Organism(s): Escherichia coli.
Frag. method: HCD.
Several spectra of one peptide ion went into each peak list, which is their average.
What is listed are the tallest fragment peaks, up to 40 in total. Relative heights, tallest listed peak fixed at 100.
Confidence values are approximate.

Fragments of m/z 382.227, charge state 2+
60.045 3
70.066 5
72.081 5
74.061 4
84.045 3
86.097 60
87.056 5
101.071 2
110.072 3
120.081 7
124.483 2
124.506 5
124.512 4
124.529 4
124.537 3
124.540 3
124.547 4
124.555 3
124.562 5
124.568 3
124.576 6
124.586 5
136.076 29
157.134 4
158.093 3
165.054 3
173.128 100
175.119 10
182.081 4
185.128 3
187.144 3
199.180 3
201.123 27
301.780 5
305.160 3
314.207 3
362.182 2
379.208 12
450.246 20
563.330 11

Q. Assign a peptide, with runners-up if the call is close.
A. SLLAGFR
Confidence in the match: high

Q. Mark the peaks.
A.
a2	173.128
immonium L/I	86.097
b2	201.123
y4	450.246
y3	379.208
y5	563.330
y1	175.119
immonium F	120.081
LA-CO internal	157.134
a1	60.045
y1-NH3	158.093
LA internal	185.128
b3	314.207
y2-NH3	305.160
y3-NH3	362.182

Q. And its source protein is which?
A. Enterobactin exporter EntS (entS, P24077), residues 212 to 218.

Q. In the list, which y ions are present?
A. y1, y3, y4 and y5.

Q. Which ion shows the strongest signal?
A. The ion at m/z 173.128 is a2, corresponding to the first 2 residues (SL), charge 1+, minus CO.

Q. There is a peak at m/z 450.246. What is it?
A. m/z 450.246, ion y4, the last 4 residues (AGFR), charge 1+.